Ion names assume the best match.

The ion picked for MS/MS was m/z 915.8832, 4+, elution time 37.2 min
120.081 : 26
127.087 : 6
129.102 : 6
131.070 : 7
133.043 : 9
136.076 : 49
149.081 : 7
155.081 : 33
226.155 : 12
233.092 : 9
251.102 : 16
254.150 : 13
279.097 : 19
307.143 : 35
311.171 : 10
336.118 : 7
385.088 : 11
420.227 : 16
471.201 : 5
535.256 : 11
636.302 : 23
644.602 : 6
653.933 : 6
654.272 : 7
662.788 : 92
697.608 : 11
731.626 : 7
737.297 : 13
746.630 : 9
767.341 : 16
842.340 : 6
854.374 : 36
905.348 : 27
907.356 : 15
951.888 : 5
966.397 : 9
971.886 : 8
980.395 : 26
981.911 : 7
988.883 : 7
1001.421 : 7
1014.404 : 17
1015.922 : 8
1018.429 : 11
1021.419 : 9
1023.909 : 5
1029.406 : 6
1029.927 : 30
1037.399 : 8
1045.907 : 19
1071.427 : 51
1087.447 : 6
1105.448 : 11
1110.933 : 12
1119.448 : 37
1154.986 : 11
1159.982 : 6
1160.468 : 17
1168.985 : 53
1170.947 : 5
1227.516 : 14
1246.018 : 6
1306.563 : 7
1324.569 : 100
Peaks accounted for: {"307.143": "y_2 +C[Carbamidomethyl]K", "420.227": "y_3 +I", "535.256": "y_4 +D", "636.302": "y_5 +T", "767.341": "y_6 +M", "854.374": "y_7 +S", "1014.404": "y_8 +C[Carbamidomethyl]", "1071.427": "y_9 +G", "1227.516": "y_11 +GV", "1324.569": "y_12 +P", "662.788": "y_12²⁺", "279.097": "b_2 +YD", "336.118": "b_3 +G", "842.340": "b_8", "988.883": "b_16²⁺", "1045.907": "b_17²⁺ +N", "697.608": "b_17³⁺", "1119.448": "b_18²⁺ +F", "746.630": "b_18³⁺", "1168.985": "b_19²⁺ +V", "1246.018": "b_21²⁺ +PG", "129.102": "y_1-H2O", "1306.563": "y_12-H2O", "654.272": "y_12-NH3²⁺", "1037.399": "b_17-NH3²⁺", "1110.933": "b_18-NH3²⁺", "1160.468": "b_19-NH3²⁺", "251.102": "a_2", "127.087": "int(GP-CO)", "155.081": "int(GP)", "254.150": "int(VPG)", "311.171": "int(PGVG)", "471.201": "int(PGVGC[Carbamidomethyl])", "120.081": "immonium F", "133.043": "immonium C(cam)", "136.076": "immonium Y"}
Putative peptide: YDGPGQSHC[Carbamidomethyl]EC[Carbamidomethyl]KEHYQNFVPGVGC[Carbamidomethyl]SMTDIC[Carbamidomethyl]K
Probability: 99%
Modifications: carbamidomethylation on C9, carbamidomethylation on C11, carbamidomethylation on C24 and carbamidomethylation on C30 | Calculated monoisotopic mass: 3659.4996 Da | Intensity explained: 74% | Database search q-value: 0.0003 | Observed mass: 3659.504 Da | Residues whose order the peaks leave open: Y1-D2, P4-H8, C9-Q16, C30-K31

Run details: The material is from Homo sapiens. Digestion of the proteins employed trypsin. Mass spectrometer: Q Exactive. Fragmentation method: HCD.